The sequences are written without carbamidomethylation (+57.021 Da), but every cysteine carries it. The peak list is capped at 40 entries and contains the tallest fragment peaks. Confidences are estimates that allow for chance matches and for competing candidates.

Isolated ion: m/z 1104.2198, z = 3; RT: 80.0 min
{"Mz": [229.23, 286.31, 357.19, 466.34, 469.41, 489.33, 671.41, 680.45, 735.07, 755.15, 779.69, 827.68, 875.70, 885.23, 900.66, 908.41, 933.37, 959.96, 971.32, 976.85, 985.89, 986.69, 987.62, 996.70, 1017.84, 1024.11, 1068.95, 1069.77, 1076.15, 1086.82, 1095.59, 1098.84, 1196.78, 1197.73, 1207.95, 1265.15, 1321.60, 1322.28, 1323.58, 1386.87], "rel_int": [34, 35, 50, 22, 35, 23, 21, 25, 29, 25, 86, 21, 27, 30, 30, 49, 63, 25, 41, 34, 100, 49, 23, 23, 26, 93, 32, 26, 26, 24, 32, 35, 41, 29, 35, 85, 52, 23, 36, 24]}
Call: AGIDPSEIDYINAHGTSTPLGDELELKAVER, 0.90
Modifications: none
Molecular formula: C143H228N38O52
Calculated mass: 3309.6365 Da
Cleavages seen: 8 of 30
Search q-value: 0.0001
Order not fixed by the main ion series: A1-I3, P5-E7, I8-I11, N12-A13, G15-T18, P19-D22, E23-R31
Ions assigned: 357.19 b4+, 680.45 b13++, 735.07 y13++, 827.68 b16++ or y7-NH3+, 908.41 y17++, 976.85 y18++, 985.89 y27+++, 1024.11 y28+++, 1068.95 y20++, 1086.82 y9+, 1321.60 y24++

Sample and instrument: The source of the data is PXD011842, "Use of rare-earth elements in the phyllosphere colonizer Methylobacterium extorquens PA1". This one is from Methylorubrum extorquens PA1. Experimental condition: strain: PA1; material: bacterial cells. The proteins had been digested by trypsin. Instrument used: Orbitrap Fusion. Fragmentation used: HCD. Fragment tolerance: 0.5 m/z.